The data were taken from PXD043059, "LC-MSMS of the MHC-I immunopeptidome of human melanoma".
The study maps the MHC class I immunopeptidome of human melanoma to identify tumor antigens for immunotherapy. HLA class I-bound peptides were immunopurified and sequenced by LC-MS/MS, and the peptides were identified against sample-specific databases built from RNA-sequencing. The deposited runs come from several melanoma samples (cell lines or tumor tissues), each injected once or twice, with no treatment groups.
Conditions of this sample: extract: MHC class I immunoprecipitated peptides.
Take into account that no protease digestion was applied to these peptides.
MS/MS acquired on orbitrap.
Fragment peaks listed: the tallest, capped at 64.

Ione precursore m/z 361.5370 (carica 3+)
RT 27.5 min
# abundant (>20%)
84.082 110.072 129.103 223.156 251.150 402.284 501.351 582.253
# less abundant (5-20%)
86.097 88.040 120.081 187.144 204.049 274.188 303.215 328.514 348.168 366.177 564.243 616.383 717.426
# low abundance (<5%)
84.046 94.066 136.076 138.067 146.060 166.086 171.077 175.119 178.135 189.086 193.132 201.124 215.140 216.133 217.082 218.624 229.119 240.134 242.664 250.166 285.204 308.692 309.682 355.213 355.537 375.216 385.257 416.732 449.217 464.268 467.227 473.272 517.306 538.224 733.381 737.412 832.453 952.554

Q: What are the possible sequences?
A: HLDTDVKRV - 0.99

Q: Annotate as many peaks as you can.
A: 274.188 = y2, 402.284 = y3, 501.351 = y4, 616.383 = y5, 308.692 = y5^2+, 717.426 = y6, 832.453 = y7, 416.732 = y7^2+, 473.272 = y8^2+, 251.150 = b2, 366.177 = b3, 467.227 = b4, 582.253 = b5, 385.257 = y3-NH3, 193.132 = y3-NH3^2+, 242.664 = y4-NH3^2+, 464.268 = y8-H2O^2+, 348.168 = b3-H2O, 449.217 = b4-H2O, 564.243 = b5-H2O, 223.156 = a2, 355.537 = p-H2O^3+, 189.086 = internal DT-CO, 201.124 = internal LD-CO, 217.082 = internal DT, 229.119 = internal LD, 285.204 = internal KR, 84.082 = Imm-K-NH3, 86.097 = Imm-L/I, 88.040 = Imm-D, 110.072 = Imm-H

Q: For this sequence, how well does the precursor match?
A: m/z (calc) = 361.5366; error = +1.1 ppm.

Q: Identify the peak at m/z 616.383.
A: You are looking at y5 at m/z 616.383, which corresponds to the last 5 residues (DVKRV), charge 1+.